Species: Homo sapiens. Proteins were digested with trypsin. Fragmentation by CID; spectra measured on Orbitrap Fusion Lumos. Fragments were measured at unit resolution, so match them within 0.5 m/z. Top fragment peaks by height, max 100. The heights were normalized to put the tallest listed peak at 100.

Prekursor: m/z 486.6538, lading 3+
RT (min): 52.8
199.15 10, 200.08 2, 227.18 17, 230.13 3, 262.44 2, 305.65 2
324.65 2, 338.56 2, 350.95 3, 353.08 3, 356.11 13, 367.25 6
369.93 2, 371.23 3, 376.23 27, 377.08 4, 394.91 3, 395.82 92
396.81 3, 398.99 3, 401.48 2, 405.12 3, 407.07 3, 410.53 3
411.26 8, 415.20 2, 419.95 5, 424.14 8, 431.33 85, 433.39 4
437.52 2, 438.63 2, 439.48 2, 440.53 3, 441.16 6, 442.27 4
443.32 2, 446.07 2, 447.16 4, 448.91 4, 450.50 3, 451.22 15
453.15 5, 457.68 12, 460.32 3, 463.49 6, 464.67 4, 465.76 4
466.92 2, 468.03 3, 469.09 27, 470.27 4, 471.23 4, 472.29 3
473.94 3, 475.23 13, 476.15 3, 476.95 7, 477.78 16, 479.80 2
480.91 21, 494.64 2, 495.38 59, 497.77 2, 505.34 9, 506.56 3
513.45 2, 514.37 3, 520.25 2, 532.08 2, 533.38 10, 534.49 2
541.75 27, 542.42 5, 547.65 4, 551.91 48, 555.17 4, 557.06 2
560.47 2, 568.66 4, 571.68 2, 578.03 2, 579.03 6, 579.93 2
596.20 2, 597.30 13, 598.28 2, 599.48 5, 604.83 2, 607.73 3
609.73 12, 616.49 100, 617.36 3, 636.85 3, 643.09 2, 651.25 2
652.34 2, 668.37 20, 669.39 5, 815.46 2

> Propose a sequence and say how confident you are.
LIELQAGK[TMT6plex]K[TMT6plex]
Estimated probability: 99%
Runners-up: none found

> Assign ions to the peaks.
a(2) at 199.15, b(2) at 227.18, b(3) at 356.11, y(1) at 376.23, y(1) 13C at 377.08, y(3)^2 at 395.82, y(4)^2 at 431.33, b(4)-H2O at 451.22, precursor-H2O^3 at 480.91, y(5)^2 at 495.38, b(8)^2 at 541.75, y(6)^2 at 551.91, b(5) at 597.30, b(5) 13C at 598.28, y(7)^2 at 616.49, b(6) at 668.37, b(6) 13C at 669.39